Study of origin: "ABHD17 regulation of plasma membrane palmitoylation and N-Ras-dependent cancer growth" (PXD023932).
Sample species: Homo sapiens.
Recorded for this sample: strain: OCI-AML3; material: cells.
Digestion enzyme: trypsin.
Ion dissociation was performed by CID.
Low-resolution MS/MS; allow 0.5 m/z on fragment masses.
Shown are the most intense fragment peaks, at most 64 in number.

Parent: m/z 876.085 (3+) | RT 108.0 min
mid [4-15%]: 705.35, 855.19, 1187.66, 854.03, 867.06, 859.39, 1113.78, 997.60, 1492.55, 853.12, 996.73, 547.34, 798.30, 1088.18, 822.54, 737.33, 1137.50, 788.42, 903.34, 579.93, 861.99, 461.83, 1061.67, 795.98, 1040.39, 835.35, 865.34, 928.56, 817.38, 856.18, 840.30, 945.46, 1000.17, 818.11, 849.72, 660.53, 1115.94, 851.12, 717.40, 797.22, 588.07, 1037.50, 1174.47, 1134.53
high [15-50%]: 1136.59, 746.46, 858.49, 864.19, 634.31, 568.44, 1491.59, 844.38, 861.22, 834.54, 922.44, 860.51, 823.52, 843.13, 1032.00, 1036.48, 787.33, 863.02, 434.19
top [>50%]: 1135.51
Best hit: [TMT6plex]-SIDDYVNVPESGESAEASLDGSR
How sure: 0.90
Chemical formula: C106[13C]4H173N28[15N]O45 | Calculated mass: 2625.2245 Da | Matched intensity: 44% | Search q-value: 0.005 | Source protein: Linker for activation of T-cells family member 1 (LAT, O43561) | Location: 196-218 | Organism: Homo sapiens | Specificity: one end was not made by the enzyme | Stretches of unproven order: S1-Y5, P9-E13, S14-A15, D20-R23
Fragment assignments: y4 at 434.19, y5 at 547.34, y6 at 634.31, y7 at 705.35, y8 at 834.54, y15 at 1491.59, y15(2+) at 746.46, y16(2+) at 795.98, y17(2+) at 853.12, b5 at 823.52, b6 at 922.44, b7 at 1036.48, b8 at 1135.51, b13(2+) at 818.11, b18(2+) at 1040.39, y8-NH3 at 817.38, b19-H2O(2+) at 1088.18, y8 isotope at 835.35, b7 isotope at 1037.50, b8 isotope at 1136.59, y15 isotope at 1492.55